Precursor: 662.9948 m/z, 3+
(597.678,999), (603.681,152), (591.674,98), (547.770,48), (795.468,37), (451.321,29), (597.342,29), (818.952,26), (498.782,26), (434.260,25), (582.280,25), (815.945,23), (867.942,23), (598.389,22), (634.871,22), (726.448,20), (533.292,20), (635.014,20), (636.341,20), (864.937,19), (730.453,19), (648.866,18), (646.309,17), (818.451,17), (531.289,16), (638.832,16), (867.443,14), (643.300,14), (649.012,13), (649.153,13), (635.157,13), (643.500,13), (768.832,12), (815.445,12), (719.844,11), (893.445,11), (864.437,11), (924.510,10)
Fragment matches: 434.26 b5-H3PO4++, 451.32 y1+, 498.78 b6-H3PO4++, 531.29 y6-H3PO4++, 547.77 b6++, 582.28 b7-H3PO4++, 598.39 y2+, 646.31 b8-H3PO4++, 719.84 b9-H3PO4++, 726.45 y3+, 730.45 b4-H3PO4+, 768.83 b9++, 795.47 y4-H3PO4+, 893.45 y4+, 924.51 y5-H3PO4+
Suggested sequence: [TMTpro]-RSLS[Phospho]HES[Phospho]QFK[TMTpro] (0.50); or [TMTpro]-RS[Phospho]LSHES[Phospho]QFK[TMTpro] (0.45)
Same sequence; the site is what is uncertain.
Precursor neutral mass: 1985.963 Da

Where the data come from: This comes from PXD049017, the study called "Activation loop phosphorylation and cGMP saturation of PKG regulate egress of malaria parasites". Material from Plasmodium falciparum 3D7 was analysed. Proteolysis: trypsin. Note that the data were acquired on Orbitrap Eclipse with CID fragmentation.